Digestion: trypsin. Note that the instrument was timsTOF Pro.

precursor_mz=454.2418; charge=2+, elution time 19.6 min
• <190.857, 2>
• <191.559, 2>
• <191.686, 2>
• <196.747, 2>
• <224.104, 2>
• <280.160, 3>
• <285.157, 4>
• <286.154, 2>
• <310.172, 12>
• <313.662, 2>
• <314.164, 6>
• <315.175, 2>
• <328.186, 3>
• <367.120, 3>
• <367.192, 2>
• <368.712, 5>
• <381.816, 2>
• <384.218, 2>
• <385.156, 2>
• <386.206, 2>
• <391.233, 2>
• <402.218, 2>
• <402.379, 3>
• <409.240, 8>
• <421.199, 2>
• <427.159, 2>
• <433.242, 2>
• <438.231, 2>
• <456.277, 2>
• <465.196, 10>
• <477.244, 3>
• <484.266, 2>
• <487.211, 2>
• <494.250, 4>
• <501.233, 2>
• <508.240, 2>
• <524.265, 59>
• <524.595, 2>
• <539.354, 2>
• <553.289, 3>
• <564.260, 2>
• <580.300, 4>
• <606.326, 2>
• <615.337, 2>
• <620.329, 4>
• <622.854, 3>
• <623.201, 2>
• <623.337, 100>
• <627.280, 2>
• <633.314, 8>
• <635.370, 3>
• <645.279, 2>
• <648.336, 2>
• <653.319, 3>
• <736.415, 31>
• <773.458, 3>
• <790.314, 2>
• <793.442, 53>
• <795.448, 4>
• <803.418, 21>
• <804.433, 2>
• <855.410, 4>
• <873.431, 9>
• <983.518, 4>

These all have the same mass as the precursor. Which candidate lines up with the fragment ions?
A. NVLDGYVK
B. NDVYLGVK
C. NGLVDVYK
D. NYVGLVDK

C fits best.

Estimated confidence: 99%
Assignments: b3 at 285.157, y2 at 310.172, int(LVD) at 328.186, b4-NH3 at 367.192, y6++ at 368.712, b4 at 384.218, y3 at 409.240, y4 at 524.265, b6-H2O at 580.300, y5 at 623.337, y6 at 736.415, y7 at 793.442